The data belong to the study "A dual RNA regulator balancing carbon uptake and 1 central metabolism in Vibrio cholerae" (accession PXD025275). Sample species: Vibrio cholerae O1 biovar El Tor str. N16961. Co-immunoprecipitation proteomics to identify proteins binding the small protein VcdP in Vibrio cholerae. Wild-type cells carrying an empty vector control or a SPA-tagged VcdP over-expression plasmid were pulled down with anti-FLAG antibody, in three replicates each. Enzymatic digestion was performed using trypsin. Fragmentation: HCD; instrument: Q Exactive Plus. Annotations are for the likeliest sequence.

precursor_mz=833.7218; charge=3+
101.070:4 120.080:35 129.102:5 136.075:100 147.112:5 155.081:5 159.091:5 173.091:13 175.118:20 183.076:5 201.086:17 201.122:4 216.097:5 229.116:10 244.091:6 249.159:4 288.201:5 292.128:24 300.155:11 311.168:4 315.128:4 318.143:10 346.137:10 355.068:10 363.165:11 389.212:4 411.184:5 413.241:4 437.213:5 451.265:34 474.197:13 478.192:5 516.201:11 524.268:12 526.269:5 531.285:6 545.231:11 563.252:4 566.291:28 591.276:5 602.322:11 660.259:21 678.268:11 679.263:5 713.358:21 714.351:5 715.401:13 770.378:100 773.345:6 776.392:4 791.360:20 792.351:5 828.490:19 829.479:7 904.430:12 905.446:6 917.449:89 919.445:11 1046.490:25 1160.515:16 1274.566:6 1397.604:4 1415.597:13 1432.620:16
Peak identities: {"y1 +R": 175.12, "y2 +L": 288.20, "y3 +Y": 451.27, "y4 +D": 566.29, "y5 +F": 713.36, "y6 +G": 770.38, "y7 +F": 917.45, "y8 +E": 1046.49, "y10 +NN": 1274.57, "b2 +EA": 201.09, "b6": 678.27, "b7 +I": 791.36, "b8 +L": 904.43, "y12-NH3": 1415.60, "b2-H2O": 183.08, "b3-H2O": 346.14, "b4-H2O": 474.20, "b5-H2O": 545.23, "b6-H2O": 660.26, "b7-H2O": 773.35, "a2": 173.09, "internal-DI-CO": 201.12, "internal-TN": 216.10, "internal-DI": 229.12, "internal-NE": 244.09, "internal-YQ": 292.13, "internal-ADI": 300.16, "internal-QAD": 315.13, "internal-AYQ": 363.17, "internal-YQAD": 478.19, "Imm-Q": 101.07, "Imm-F": 120.08, "Imm-Y": 136.08}
Rank 1: EAYQADILYGTNNEFGFDYLR [secure]
PTMs: none | Elemental formula: C114H159N27O37 | Mass error: +1.8 ppm | Backbone bonds with an ion: 13 of 20 | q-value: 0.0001 | Protein's organism: Vibrio cholerae | Order not shown by the fragments: E1-A2, Y3-D6, Y9-T11